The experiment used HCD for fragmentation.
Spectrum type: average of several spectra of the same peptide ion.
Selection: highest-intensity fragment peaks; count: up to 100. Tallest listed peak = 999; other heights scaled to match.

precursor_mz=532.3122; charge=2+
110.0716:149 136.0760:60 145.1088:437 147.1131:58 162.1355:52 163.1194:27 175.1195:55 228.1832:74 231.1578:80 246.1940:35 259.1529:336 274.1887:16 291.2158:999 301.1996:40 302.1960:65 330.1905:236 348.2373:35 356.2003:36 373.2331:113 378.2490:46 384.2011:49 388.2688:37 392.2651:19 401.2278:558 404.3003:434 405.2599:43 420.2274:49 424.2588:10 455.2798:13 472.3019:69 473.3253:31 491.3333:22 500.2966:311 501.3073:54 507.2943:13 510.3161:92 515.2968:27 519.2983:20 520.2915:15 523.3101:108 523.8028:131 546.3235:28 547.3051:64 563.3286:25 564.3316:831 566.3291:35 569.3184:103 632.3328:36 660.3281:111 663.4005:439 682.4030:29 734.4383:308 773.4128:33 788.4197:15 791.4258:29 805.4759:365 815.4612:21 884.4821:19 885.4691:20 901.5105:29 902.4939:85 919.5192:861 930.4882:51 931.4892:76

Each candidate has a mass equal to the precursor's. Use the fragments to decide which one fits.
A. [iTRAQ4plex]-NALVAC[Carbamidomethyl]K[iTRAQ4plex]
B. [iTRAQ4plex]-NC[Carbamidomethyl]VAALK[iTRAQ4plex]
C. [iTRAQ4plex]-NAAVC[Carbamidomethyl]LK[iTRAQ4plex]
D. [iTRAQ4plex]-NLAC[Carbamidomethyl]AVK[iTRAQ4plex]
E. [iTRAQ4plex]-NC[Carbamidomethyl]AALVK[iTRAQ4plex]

C, i.e. [iTRAQ4plex]-NAAVC[Carbamidomethyl]LK[iTRAQ4plex].

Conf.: almost certain
Peak assignments:
- 291.22: y1
- 564.33: y3
- 401.23: b3
- 663.40: y4
- 145.11: intact tag
- 404.30: y2
- 805.48: y6
- 259.15: b1
- 500.30: b4
- 734.44: y5
- 330.19: b2
- 523.80: p-NH3(2+)
- 373.23: a3
- 660.33: b5
- 523.31: p-H2O(2+)
- 231.16: a1
- 472.30: a4
- 302.20: a2
- 547.31: y3-NH3
- 501.31: b4 13C
- 384.20: b3-NH3
- 632.33: a5
- 773.41: b6
- 546.32: y3-H2O
- 274.19: y1-NH3